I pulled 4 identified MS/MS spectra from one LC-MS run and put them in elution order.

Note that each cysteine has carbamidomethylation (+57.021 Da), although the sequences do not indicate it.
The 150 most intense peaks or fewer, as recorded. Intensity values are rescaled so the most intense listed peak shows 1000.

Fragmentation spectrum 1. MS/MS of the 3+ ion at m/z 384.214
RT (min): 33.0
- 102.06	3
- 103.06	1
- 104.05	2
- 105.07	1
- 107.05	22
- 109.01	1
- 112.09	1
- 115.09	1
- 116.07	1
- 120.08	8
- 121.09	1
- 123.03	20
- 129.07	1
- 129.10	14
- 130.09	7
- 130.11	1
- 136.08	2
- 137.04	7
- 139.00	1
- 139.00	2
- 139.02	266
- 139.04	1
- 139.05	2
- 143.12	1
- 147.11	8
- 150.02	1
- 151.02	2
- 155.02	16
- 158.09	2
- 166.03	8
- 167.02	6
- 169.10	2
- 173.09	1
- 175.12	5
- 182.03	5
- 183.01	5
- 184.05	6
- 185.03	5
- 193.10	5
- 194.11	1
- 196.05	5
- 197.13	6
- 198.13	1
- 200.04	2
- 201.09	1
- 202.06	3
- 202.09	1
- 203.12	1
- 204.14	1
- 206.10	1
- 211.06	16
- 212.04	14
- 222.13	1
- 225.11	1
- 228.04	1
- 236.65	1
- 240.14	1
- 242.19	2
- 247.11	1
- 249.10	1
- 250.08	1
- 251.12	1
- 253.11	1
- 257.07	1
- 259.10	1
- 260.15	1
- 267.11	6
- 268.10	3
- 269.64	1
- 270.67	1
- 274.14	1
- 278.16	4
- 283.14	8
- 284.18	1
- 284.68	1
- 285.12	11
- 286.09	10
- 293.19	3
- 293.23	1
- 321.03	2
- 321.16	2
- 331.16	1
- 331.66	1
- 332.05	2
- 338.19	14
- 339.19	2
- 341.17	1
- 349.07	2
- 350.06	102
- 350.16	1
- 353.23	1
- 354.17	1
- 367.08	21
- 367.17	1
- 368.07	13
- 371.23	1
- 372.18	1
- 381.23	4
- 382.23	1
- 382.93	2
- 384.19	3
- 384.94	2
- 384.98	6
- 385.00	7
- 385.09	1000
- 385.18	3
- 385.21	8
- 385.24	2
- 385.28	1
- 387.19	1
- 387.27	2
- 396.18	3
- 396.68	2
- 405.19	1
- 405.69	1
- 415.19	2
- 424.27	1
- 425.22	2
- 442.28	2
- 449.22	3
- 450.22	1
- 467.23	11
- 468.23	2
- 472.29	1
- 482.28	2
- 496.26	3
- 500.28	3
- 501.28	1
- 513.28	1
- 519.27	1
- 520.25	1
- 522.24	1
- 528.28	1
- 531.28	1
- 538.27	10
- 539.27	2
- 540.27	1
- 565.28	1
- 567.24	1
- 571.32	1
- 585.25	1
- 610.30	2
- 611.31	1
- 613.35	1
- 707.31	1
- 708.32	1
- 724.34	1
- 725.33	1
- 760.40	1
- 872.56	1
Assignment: LKEELAEYR
P(correct): 0.90
Modified residues: none
Intensity explained: 4%
Taxon: Carnobacterium divergens
Neutral mass: 1149.620 Da
What each peak is:
m/z 175.12: y1 +R
m/z 338.19: y2 +Y
m/z 467.23: y3 +E
m/z 538.27: y4 +A
m/z 269.64: y4^2
m/z 519.27: y8^2
m/z 242.19: b2 +LK
m/z 371.23: b3 +E
m/z 500.28: b4 +E
m/z 158.09: y1-NH3
m/z 321.16: y2-NH3
m/z 449.22: y3-H2O
m/z 225.11: y3-H2O^2
m/z 102.06: imm E
m/z 112.09: imm R-NH3
m/z 136.08: imm Y
m/z 339.19: y2 M+1
m/z 468.23: y3 M+1
m/z 501.28: b4 M+1
m/z 539.27: y4 M+1

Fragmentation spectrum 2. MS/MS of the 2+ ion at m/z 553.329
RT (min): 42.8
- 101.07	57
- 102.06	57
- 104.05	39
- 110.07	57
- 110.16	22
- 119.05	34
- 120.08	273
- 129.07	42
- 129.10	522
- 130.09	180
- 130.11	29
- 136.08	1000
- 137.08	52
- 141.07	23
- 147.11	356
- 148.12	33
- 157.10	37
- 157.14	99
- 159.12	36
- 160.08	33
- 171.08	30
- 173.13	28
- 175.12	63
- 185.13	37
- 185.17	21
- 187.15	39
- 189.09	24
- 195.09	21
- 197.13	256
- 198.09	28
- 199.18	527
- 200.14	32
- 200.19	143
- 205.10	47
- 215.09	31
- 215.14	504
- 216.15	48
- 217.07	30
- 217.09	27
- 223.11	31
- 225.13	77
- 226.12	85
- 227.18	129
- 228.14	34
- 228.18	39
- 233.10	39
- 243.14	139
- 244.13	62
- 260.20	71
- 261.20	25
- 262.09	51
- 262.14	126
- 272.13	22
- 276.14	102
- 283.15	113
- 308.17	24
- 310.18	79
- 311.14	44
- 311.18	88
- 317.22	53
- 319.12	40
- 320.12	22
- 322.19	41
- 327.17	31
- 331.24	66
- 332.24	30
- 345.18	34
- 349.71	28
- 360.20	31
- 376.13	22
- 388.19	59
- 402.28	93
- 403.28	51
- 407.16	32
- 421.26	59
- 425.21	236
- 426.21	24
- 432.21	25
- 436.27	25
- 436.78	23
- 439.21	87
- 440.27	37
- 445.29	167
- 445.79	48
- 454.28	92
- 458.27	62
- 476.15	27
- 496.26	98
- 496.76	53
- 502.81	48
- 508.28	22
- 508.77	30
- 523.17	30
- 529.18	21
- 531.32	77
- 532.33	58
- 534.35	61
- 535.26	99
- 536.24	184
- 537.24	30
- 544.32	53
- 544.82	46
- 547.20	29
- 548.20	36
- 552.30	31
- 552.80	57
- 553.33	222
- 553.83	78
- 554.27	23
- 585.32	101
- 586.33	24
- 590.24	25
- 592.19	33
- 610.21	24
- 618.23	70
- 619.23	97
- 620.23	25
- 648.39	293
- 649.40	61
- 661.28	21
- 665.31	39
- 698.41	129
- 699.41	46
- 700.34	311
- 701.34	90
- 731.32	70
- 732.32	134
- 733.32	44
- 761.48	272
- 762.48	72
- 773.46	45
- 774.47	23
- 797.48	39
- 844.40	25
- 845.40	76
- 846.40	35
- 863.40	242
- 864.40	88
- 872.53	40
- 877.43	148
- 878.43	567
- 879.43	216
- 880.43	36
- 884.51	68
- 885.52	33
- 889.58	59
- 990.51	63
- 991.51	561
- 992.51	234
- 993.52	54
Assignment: TDKLNLVFR
P(correct): 0.90
Modified residues: none
Intensity explained: 15%
Neutral mass: 1104.643 Da
What each peak is:
m/z 175.12: y1 +R
m/z 322.19: y2 +F
m/z 421.26: y3 +V
m/z 534.35: y4 +L
m/z 648.39: y5 +N
m/z 761.48: y6 +L
m/z 889.58: y7 +K
m/z 445.29: y7^2
m/z 502.81: y8^2 +D
m/z 217.09: b2 +TD
m/z 345.18: b3 +K
m/z 458.27: b4 +L
m/z 872.53: y7-NH3
m/z 327.17: b3-H2O
m/z 189.09: a2
m/z 544.32: prec-H2O^2
m/z 553.33: prec^2
m/z 120.08: imm F
m/z 445.79: y7^2 M+1
m/z 553.83: prec^2 M+1
m/z 649.40: y5 M+1
m/z 762.48: y6 M+1
Probable second peptide in the scan: M[Oxidation]NNM[Oxidation]SYSVLMHGLK, charge 3, m/z 552.93; its peaks: y1 147.11, y2 260.20, b2 262.09, y3 317.22, b3 376.13, y4 454.28, b4 523.17, y5 585.32, b5 610.21, y6 698.41, y7 797.48, y8 884.51

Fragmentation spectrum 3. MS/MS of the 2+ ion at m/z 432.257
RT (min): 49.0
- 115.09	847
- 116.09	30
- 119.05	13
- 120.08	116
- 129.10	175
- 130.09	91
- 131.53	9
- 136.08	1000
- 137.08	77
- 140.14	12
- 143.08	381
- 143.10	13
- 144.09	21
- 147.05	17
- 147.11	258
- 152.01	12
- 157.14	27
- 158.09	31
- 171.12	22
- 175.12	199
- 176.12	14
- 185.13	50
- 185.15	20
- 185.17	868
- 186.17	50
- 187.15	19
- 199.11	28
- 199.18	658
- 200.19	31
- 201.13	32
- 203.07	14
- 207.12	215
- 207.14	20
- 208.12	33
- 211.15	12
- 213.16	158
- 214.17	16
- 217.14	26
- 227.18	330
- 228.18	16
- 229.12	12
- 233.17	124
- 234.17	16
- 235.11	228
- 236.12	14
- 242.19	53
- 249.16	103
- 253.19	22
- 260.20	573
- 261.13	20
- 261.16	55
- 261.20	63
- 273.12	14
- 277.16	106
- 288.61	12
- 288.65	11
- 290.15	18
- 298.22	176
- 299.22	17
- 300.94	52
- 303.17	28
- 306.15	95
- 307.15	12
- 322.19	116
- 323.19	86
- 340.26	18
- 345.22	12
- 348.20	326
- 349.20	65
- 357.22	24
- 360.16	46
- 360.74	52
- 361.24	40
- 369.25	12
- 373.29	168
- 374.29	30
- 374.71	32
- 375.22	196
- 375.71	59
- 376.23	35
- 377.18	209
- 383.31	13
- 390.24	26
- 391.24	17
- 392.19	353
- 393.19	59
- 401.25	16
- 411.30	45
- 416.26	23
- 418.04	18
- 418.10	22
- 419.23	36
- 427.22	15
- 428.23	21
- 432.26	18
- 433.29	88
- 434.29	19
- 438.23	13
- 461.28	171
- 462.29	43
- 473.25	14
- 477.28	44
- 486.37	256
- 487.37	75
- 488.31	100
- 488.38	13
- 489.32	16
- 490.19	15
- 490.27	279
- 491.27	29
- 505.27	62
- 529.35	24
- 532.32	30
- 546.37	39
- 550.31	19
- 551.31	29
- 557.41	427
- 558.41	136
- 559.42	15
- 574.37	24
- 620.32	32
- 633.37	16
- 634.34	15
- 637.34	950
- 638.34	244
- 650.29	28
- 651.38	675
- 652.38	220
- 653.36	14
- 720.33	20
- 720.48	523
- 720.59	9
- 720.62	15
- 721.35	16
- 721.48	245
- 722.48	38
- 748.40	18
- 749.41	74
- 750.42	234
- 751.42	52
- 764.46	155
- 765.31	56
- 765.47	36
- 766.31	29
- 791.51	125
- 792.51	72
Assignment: ILFISDR
P(correct): 0.99
Modified residues: none
Intensity explained: 26%
Neutral mass: 862.499 Da
What each peak is:
m/z 175.12: y1 +R
m/z 290.15: y2 +D
m/z 377.18: y3 +S
m/z 490.27: y4 +I
m/z 637.34: y5 +F
m/z 750.42: y6 +L
m/z 227.18: b2 +IL
m/z 574.37: b5 +FIS
m/z 158.09: y1-NH3
m/z 273.12: y2-NH3
m/z 360.16: y3-NH3
m/z 473.25: y4-NH3
m/z 620.32: y5-NH3
m/z 199.18: a2
m/z 546.37: a5
m/z 432.26: prec^2
m/z 348.20: internal FIS
m/z 461.28: internal LFIS
m/z 120.08: imm F
m/z 176.12: y1 M+1
m/z 200.19: a2 M+1
m/z 228.18: b2 M+1
m/z 349.20: internal FIS M+1
m/z 462.29: internal LFIS M+1
m/z 491.27: y4 M+1
m/z 638.34: y5 M+1
m/z 751.42: y6 M+1
Probable second peptide in the scan: AAYALLLK, charge 2, m/z 431.78; its peaks: b2 143.08, y1 147.11, y2 260.20, b3 306.15, y3 373.29, y4 486.37, y5 557.41, y6 720.48, y7 791.51

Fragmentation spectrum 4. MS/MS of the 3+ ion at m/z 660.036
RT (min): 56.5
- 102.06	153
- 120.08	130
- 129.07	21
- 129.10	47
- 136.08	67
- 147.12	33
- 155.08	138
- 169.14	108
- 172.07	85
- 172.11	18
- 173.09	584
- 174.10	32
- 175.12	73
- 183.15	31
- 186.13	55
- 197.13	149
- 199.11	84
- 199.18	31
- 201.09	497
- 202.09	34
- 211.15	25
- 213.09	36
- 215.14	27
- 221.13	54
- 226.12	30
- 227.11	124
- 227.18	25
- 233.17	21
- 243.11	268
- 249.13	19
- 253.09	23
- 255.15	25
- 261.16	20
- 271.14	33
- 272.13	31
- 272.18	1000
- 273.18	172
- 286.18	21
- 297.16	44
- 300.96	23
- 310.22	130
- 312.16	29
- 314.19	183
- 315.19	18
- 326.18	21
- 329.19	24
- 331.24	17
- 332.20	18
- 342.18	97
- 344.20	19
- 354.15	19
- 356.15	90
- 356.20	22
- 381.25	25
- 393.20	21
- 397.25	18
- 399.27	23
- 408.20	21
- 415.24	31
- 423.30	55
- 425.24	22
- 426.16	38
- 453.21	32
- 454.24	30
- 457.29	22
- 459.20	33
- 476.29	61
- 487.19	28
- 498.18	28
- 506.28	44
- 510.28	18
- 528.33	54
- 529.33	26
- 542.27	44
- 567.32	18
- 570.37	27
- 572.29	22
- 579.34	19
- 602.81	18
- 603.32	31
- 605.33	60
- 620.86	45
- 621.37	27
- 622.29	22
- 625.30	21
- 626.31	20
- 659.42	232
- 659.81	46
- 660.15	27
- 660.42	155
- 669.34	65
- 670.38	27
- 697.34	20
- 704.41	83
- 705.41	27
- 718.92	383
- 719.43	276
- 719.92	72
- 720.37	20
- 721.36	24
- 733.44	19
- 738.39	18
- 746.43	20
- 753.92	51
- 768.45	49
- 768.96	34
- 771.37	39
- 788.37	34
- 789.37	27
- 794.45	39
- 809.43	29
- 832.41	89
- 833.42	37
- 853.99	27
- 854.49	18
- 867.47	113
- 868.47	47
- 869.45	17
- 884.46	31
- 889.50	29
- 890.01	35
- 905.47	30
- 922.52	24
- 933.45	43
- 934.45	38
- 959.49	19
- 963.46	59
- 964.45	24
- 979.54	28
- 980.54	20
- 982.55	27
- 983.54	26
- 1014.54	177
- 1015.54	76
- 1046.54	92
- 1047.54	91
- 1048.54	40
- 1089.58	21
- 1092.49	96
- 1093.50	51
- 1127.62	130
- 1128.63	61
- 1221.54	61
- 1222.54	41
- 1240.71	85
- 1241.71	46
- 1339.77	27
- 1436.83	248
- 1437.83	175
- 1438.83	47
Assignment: AEAGNVPVILFYVESNKK
P(correct): 0.99
Modified residues: none
Intensity explained: 46%
Taxon: Carnobacterium divergens
Neutral mass: 1977.086 Da
What each peak is:
m/z 147.12: y1 +K
m/z 476.29: y4 +SNK
m/z 605.33: y5 +E
m/z 704.41: y6 +V
m/z 867.47: y7 +Y
m/z 1014.54: y8 +F
m/z 1127.62: y9 +L
m/z 1240.71: y10 +I
m/z 620.86: y10^2
m/z 1339.77: y11 +V
m/z 1436.83: y12 +P
m/z 718.92: y12^2
m/z 768.45: y13^2 +V
m/z 853.99: y15^2 +GN
m/z 889.50: y16^2 +A
m/z 201.09: b2 +AE
m/z 272.13: b3 +A
m/z 542.27: b6 +GNV
m/z 738.39: b8 +PV
m/z 129.10: y1-H2O
m/z 426.16: b5-NH3
m/z 622.29: b7-NH3
m/z 720.37: b8-H2O
m/z 721.36: b8-NH3
m/z 173.09: a2
m/z 243.11: internal AGN
m/z 271.14: internal GNV
m/z 310.22: internal PVI
m/z 342.18: internal AGNV
m/z 423.30: internal PVIL
m/z 570.37: internal PVILF
m/z 733.44: internal PVILFY
m/z 102.06: imm E
m/z 120.08: imm F
m/z 136.08: imm Y
m/z 174.10: a2 M+1
m/z 202.09: b2 M+1
m/z 705.41: y6 M+1
m/z 719.43: y12^2 M+1
m/z 768.96: y13^2 M+1
m/z 854.49: y15^2 M+1
m/z 868.47: y7 M+1
m/z 890.01: y16^2 M+1
m/z 1015.54: y8 M+1
m/z 1128.63: y9 M+1
m/z 1241.71: y10 M+1
m/z 1437.83: y12 M+1
m/z 1438.83: y12 M+2
Probable second peptide in the scan: IPDVM[Oxidation]FIVDPR, charge 2, m/z 659.36; its peaks: y1 175.12, b2 211.15, y2 272.18, b3 326.18, b4 425.24, b5 572.29, y6 746.43, b9 1046.54

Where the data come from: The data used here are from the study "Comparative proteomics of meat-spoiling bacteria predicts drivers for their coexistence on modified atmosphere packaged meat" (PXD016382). The protease here was trypsin. Spectra were acquired by HCD fragmentation; the instrument was Q Exactive HF-X.